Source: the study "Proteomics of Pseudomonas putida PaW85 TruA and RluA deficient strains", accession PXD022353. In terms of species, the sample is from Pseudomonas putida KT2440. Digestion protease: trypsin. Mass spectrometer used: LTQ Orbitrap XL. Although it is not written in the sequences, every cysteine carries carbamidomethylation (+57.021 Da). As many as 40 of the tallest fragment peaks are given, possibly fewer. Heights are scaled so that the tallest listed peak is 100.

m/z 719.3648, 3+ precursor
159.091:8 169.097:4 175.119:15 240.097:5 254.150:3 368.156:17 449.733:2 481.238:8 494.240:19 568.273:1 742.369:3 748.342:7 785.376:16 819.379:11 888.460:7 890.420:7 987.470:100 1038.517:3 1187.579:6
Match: EQQISAQLASLPAASELEDR - good
Calculated mass: 2155.0757 Da; Precursor mass error: -1.4 ppm; Matched intensity: 91%; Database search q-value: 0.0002; Protein: Uroporphyrin-III C-methyltransferase (PP_0188, Q88RE3); Protein positions: 92-111; Measured neutral mass: 2155.073 Da; Residues the ladder does not order: E1-Q7, L8-A9, S10-L11, S15-D19
Assignments: 169.10 (int PA) | 175.12 (y1) | 240.10 (b2-H2O) | 368.16 (b3-H2O) | 481.24 (b4-H2O) | 494.24 (y9^2) | 568.27 (b5-H2O) | 748.34 (y6) | 785.38 (b7) | 819.38 (y7) | 890.42 (y8) | 987.47 (y9) | 1038.52 (b10-H2O) | 1187.58 (y11)